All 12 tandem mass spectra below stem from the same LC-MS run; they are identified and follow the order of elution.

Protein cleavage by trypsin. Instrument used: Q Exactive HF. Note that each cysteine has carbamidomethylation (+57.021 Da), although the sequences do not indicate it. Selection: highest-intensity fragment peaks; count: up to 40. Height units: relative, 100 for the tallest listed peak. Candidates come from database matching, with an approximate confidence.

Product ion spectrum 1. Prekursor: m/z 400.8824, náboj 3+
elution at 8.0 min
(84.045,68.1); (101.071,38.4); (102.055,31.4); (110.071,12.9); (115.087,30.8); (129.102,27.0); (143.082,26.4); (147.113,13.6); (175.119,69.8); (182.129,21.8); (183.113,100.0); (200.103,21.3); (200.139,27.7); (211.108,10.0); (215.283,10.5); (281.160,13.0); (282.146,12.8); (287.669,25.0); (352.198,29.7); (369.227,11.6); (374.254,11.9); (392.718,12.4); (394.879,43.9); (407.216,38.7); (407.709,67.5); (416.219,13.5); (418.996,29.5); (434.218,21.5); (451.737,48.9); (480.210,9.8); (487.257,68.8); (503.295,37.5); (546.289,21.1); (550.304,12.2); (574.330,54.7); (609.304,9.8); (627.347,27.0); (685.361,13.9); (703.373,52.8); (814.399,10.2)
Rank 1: QVAAQEAERAK, probability 0.99
Mods: none
Chemical formula: C49H85N17O18
Mass error: -0.4 ppm
Intensity explained: 70%
Assignments:
- y_1+ +K, 147.113
- y_3+ +RA, 374.254
- y_4+ +E, 503.295
- y_5+ +A, 574.330
- y_5++, 287.669
- y_6+ +E, 703.373
- y_7++ +Q, 416.219
- y_8++ +A, 451.737
- y_9++ +A, 487.257
- y_1-H2O+, 129.102
- y_6-H2O+, 685.361
- y_7-NH3+, 814.399
- y_7-H2O++, 407.216
- y_7-NH3++, 407.709
- b_2-NH3+, 211.108
- b_3-H2O+, 281.160
- b_3-NH3+, 282.146
- b_4-H2O+, 352.198
- b_6-H2O+, 609.304
- a_1+, 101.071
- a_2+, 200.139
- precursor-H2O+++, 394.879
- internal AA-CO, 115.087
- internal AA, 143.082
- internal AQ, 200.103
- Imm-E-H2O, 84.045
- Imm-E, 102.055

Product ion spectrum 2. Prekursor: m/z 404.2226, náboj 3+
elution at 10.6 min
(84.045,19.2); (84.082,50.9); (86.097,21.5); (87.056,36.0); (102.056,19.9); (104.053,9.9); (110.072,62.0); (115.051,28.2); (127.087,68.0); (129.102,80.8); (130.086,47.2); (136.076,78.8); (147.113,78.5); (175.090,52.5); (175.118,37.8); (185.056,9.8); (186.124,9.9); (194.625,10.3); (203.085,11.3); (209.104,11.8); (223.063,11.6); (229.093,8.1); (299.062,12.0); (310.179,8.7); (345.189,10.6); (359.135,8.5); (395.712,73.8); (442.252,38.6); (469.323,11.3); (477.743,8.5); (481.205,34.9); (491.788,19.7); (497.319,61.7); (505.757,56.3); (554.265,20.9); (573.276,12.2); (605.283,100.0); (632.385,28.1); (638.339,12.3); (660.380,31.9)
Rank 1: GGNVTREPGPVK, probability 0.90
Mods: none
Chemical formula: C51H87N17O17
Mass error: -0.5 ppm
Intensity explained: 33%
Assignments:
- y_1+ +K, 147.113
- y_8++, 442.252
- y_9++ +V, 491.788
- b_2+ +GG, 115.051
- b_3+ +N, 229.093
- y_1-H2O+, 129.102
- y_1-NH3+, 130.086
- a_2+, 87.056
- Imm-E-H2O, 84.045
- Imm-K-NH3, 84.082
- Imm-E, 102.056

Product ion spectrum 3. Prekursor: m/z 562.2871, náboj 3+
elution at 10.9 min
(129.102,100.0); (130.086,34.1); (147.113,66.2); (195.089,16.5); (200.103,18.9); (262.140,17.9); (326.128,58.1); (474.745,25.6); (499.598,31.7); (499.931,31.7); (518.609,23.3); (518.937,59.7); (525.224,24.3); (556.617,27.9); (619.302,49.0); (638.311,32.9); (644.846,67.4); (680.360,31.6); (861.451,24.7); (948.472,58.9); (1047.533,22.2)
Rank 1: MGHAGAIVSGGKGTAQDK, probability 0.99
Mods: none
Chemical formula: C69H117N23O24S
Mass error: +1.9 ppm
Intensity explained: 93%
Assignments:
- y_1+ +K, 147.113
- y_2+ +D, 262.140
- y_6+, 619.302
- y_9+ +GGK, 861.451
- y_10+ +S, 948.472
- y_10++, 474.745
- y_11+ +V, 1047.533
- y_14++ +GAI, 644.846
- y_15++ +A, 680.360
- y_16+++ +H, 499.598
- y_17+++ +G, 518.609
- b_3+ +MGH, 326.128
- b_6+ +AGA, 525.224
- b_7+ +I, 638.311
- y_1-H2O+, 129.102
- y_1-NH3+, 130.086
- precursor-NH3+++, 556.617
- internal GH, 195.089
- internal AQ, 200.103
- y_16+++ M+1, 499.931

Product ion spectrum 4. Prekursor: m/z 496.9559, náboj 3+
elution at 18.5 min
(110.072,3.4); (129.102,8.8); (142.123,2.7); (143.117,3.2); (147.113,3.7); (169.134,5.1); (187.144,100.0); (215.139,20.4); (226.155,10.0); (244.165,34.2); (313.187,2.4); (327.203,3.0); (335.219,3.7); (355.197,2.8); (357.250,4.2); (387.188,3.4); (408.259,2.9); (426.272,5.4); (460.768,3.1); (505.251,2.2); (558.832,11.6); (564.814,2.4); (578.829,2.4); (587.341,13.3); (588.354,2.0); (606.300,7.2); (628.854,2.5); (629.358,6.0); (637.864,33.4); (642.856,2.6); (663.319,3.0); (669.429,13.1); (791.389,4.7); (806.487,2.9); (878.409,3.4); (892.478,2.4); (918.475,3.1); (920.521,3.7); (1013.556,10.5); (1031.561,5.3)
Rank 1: TLTGPVNHPSKLPK, probability 0.99
Mods: none
Chemical formula: C67H113N19O19
Mass error: -0.1 ppm
Intensity explained: 78%
Assignments:
- y_1+ +K, 147.113
- y_2+ +P, 244.165
- y_3+ +L, 357.250
- y_6+ +PSK, 669.429
- y_6++, 335.219
- y_7+ +H, 806.487
- y_8++ +N, 460.768
- y_10++ +PV, 558.832
- y_11++ +G, 587.341
- y_12++ +T, 637.864
- b_2+ +TL, 215.139
- y_1-H2O+, 129.102
- y_2-H2O+, 226.155
- y_11-NH3++, 578.829
- y_12-H2O++, 628.854
- b_4-H2O+, 355.197
- a_2+, 187.144
- internal PSK, 313.187
- internal PSKL, 426.272
- Imm-H, 110.072

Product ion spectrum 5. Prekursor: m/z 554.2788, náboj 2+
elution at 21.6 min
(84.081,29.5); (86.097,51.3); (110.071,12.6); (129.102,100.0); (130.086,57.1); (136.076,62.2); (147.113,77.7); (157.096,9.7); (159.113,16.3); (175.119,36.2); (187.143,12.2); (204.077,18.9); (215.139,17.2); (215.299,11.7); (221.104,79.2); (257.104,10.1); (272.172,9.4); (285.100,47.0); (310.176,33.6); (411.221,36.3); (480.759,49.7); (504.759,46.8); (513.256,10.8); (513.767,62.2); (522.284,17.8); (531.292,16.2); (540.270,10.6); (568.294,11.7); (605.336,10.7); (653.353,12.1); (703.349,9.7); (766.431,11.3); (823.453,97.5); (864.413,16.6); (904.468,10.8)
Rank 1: M[Oxidation]HGLIETYK, probability 0.99
Mods: oxidation on M1
Chemical formula: C49H78N12O15S
Mass error: +0.0 ppm
Intensity explained: 70%
Assignments:
- y_1+ +K, 147.113
- y_2+ +Y, 310.176
- y_3+ +T, 411.221
- y_4+ +E, 540.270
- y_5+ +I, 653.353
- y_6+ +L, 766.431
- y_7+ +G, 823.453
- y_8++ +H, 480.759
- b_2+ +M[Oxidation]H, 285.100
- b_5+ +GLI, 568.294
- y_1-H2O+, 129.102
- y_1-NH3+, 130.086
- b_2-CH4SO+, 221.104
- a_2+, 257.104
- Imm-K-NH3, 84.081
- Imm-L/I, 86.097
- Imm-H, 110.071
- Imm-Y, 136.076

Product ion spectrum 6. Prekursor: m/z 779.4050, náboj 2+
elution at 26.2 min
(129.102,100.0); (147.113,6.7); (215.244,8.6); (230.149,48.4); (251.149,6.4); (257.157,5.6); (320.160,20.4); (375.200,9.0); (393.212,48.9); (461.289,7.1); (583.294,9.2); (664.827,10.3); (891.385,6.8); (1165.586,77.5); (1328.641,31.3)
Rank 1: TKYPESDIYWKK, probability 0.90
Mods: none
Chemical formula: C74H108N16O21
Mass error: +5.1 ppm
Intensity explained: 88%
Assignments:
- y_1+ +K, 147.113
- y_3+ +WK, 461.289
- y_9+, 1165.586
- y_9++, 583.294
- y_10+ +Y, 1328.641
- y_10++, 664.827
- b_2+ +TK, 230.149
- b_3+ +Y, 393.212
- y_1-H2O+, 129.102
- b_3-H2O+, 375.200

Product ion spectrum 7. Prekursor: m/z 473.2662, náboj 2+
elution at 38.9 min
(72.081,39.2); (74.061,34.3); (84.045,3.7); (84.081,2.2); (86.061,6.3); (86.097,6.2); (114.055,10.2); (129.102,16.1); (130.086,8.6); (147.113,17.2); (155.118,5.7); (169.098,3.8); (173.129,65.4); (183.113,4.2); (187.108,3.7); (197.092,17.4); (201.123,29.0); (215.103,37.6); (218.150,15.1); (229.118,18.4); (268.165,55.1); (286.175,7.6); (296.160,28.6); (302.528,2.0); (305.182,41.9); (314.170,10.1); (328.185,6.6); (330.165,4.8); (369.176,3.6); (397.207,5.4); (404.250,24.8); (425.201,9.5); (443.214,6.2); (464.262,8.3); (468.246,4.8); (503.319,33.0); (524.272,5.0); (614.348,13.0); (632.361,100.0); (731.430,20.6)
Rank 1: [Acetyl]-ATVEVVSAK, probability 0.99
Mods: acetylation on the N-terminus
Chemical formula: C41H72N10O15
Mass error: -0.0 ppm
Intensity explained: 79%
Assignments:
- y_1+ +K, 147.113
- y_2+ +A, 218.150
- y_3+ +S, 305.182
- y_4+ +V, 404.250
- y_5+ +V, 503.319
- y_6+ +E, 632.361
- y_7+ +V, 731.430
- b_1+ +[Acetyl]-A, 114.055
- b_2+ +T, 215.103
- b_3+ +V, 314.170
- b_4+ +E, 443.214
- y_1-H2O+, 129.102
- y_1-NH3+, 130.086
- y_2-NH3+, 201.123
- y_6-H2O+, 614.348
- b_2-H2O+, 197.092
- b_3-H2O+, 296.160
- b_4-H2O+, 425.201
- b_5-H2O+, 524.272
- a_1+, 86.061
- a_2+, 187.108
- a_3+, 286.175
- precursor-H2O++, 464.262
- internal VE, 229.118
- internal VEV, 328.185
- internal TVE, 330.165
- Imm-V, 72.081
- Imm-T, 74.061
- Imm-E-H2O, 84.045
- Imm-K-NH3, 84.081

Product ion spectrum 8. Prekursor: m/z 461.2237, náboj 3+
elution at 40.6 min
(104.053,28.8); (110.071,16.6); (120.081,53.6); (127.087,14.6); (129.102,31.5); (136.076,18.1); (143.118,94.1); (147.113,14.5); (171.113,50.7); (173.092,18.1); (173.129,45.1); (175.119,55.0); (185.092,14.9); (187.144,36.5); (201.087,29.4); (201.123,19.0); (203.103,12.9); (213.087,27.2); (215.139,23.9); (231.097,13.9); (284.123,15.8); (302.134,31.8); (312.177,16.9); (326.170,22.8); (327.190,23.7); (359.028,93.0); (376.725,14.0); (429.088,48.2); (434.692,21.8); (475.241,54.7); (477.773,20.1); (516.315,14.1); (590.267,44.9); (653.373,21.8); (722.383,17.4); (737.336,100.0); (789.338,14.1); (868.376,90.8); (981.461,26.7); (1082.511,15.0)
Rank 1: VAETLMFDYHR, probability 0.99
Mods: none
Chemical formula: C62H92N16O18S
Mass error: -0.3 ppm
Intensity explained: 68%
Assignments:
- y_1+ +R, 175.119
- y_2+ +H, 312.177
- y_3+ +Y, 475.241
- y_4+ +D, 590.267
- y_5+ +F, 737.336
- y_6+ +M, 868.376
- y_6++, 434.692
- y_7+ +L, 981.461
- y_8+ +T, 1082.511
- b_2+ +VA, 171.113
- a_2+, 143.118
- internal AE-CO, 173.092
- internal TL-CO, 187.144
- internal AE, 201.087
- internal ET-CO, 203.103
- internal ET-H2O, 213.087
- internal TL, 215.139
- internal ET, 231.097
- internal AET-H2O, 284.123
- internal AET, 302.134
- Imm-M, 104.053
- Imm-H, 110.071
- Imm-F, 120.081
- Imm-Y, 136.076

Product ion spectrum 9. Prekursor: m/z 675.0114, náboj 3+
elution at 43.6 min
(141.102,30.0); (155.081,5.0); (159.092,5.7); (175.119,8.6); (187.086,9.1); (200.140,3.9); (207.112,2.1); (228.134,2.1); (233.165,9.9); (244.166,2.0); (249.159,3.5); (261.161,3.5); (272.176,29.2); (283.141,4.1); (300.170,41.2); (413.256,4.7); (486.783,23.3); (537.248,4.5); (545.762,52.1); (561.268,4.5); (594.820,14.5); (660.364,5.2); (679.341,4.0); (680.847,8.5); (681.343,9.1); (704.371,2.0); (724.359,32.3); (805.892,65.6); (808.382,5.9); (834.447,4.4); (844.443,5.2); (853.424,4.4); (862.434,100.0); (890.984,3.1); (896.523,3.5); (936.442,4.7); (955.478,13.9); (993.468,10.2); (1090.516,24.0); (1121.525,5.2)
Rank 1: IWIYSGDTDGRVPVTSTR, probability 0.99
Mods: none
Chemical formula: C89H139N25O29
Mass error: -2.3 ppm
Intensity explained: 65%
Assignments:
- y_1+ +R, 175.119
- y_6+, 660.364
- y_9++ +GRV, 486.783
- y_11++ +TD, 594.820
- y_13++ +GD, 680.847
- y_14++ +S, 724.359
- y_15++ +Y, 805.892
- y_16++ +I, 862.434
- y_17++ +W, 955.478
- b_2+ +IW, 300.170
- b_3+ +I, 413.256
- b_8+, 936.442
- y_16-H2O++, 853.424
- a_2+, 272.176
- Imm-W, 159.092
- y_13++ M+1, 681.343

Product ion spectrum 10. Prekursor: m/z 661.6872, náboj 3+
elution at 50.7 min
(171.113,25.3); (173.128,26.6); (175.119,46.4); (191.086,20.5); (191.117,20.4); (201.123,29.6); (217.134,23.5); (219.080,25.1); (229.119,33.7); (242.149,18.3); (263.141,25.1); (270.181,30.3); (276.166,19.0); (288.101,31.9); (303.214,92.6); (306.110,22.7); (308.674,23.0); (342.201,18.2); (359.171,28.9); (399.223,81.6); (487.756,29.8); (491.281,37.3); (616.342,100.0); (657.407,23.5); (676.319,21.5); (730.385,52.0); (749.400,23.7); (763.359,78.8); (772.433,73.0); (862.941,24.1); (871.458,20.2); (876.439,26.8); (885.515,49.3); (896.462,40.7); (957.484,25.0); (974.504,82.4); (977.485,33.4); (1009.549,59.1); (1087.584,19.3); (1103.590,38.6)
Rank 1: AGVREVHFLPFNPTDKR, probability 0.90
Mods: none
Chemical formula: C90H139N27O24
Mass error: -4.5 ppm
Intensity explained: 39%
Assignments:
- y_1+ +R, 175.119
- y_2+ +K, 303.214
- y_5+ +PTD, 616.342
- y_5++, 308.674
- y_6+ +N, 730.385
- y_8+ +PF, 974.504
- y_8++, 487.756
- y_9+ +L, 1087.584
- b_7+, 749.400
- b_9+ +FL, 1009.549
- y_8-NH3+, 957.484
- internal PFN, 359.171

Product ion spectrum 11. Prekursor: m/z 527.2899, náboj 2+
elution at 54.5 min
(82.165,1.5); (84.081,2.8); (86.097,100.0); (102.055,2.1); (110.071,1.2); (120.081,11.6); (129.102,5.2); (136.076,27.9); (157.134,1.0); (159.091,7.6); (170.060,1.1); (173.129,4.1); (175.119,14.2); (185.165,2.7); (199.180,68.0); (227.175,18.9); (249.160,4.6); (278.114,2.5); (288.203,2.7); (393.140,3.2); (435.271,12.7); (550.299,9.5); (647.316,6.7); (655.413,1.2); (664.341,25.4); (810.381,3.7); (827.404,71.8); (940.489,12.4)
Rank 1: LLYNDFLR, probability 0.99
Mods: none
Chemical formula: C50H76N12O13
Mass error: -0.2 ppm
Intensity explained: 92%
Assignments:
- y_1+ +R, 175.119
- y_2+ +L, 288.203
- y_3+ +F, 435.271
- y_4+ +D, 550.299
- y_5+ +N, 664.341
- y_6+ +Y, 827.404
- y_7+ +L, 940.489
- b_2+ +LL, 227.175
- y_5-NH3+, 647.316
- y_6-NH3+, 810.381
- a_2+, 199.180
- internal YN, 278.114
- internal YND, 393.140
- Imm-L/I, 86.097
- Imm-F, 120.081
- Imm-Y, 136.076

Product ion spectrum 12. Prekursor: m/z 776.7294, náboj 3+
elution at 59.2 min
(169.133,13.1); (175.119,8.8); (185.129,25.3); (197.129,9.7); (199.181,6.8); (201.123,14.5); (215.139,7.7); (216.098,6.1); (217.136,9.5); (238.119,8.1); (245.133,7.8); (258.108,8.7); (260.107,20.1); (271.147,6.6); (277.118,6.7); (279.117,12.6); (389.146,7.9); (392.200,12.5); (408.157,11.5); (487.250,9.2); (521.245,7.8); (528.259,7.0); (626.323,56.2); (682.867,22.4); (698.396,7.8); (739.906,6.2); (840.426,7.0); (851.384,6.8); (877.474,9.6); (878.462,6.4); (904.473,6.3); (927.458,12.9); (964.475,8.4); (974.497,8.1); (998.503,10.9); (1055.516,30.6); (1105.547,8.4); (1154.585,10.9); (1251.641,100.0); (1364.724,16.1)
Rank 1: LAMQEFMILPVGASSFKEAMK, probability 0.95
Mods: none
Chemical formula: C105H170N24O29S3
Mass error: -2.7 ppm
Intensity explained: 81%
Assignments:
- y_7+, 840.426
- y_8+ +S, 927.458
- y_9+ +A, 998.503
- y_10+ +G, 1055.516
- y_10++, 528.259
- y_11+ +V, 1154.585
- y_12+ +P, 1251.641
- y_12++, 626.323
- y_13+ +L, 1364.724
- y_13++, 682.867
- y_16++ +FMI, 878.462
- b_2+ +LA, 185.129
- b_7+, 851.384
- b_8+ +I, 964.475
- internal PV-CO, 169.133
- internal PV, 197.129
- internal GAS, 216.098
- internal MI-CO, 217.136
- internal MI, 245.133
- internal QE, 258.108
- internal MQ, 260.107
- internal EF, 277.118
- internal FM, 279.117
- internal MQE, 389.146
- internal FMI, 392.200
- internal EFM, 408.157
- internal EFMI, 521.245